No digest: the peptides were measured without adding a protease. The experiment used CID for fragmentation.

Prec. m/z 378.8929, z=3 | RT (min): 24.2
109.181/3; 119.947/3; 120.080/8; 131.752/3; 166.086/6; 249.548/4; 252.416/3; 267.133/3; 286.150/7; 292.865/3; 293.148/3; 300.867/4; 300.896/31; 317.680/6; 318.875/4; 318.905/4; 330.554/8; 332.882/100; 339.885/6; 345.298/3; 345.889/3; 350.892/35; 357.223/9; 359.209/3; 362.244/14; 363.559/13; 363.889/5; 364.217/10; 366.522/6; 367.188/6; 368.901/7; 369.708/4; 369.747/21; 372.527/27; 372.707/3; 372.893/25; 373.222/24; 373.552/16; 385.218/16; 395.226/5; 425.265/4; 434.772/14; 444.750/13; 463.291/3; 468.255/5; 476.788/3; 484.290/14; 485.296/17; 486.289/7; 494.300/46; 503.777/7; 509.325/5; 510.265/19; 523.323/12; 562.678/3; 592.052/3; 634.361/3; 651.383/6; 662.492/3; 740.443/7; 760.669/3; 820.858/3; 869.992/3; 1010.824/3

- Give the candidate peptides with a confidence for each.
  * REVVQKKTF (99%)

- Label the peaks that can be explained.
  120.080 F immonium; 166.086 y1; 267.133 y2; 286.150 b2; 317.680 y5-NH3 2+; 357.223 a3; 372.893 precursor-H2O 3+; 373.222 precursor-NH3 3+; 385.218 b3; 395.226 y3; 425.265 y7 2+; 434.772 b7 2+; 476.788 b8-NH3 2+; 484.290 b4; 485.296 b8 2+; 523.323 y4; 634.361 y5-NH3; 651.383 y5; 740.443 b6

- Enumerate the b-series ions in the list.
  b2, b3, b4, b6, b7 and b8.

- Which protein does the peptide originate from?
  Spectrin beta chain, erythrocytic (SPTB, P11277), residues 52 to 60.

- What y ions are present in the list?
  y1, y2, y3, y4, y5 and y7.

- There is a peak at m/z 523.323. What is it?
  m/z 523.323, ion y4, the last 4 residues (KKTF), charge 1+.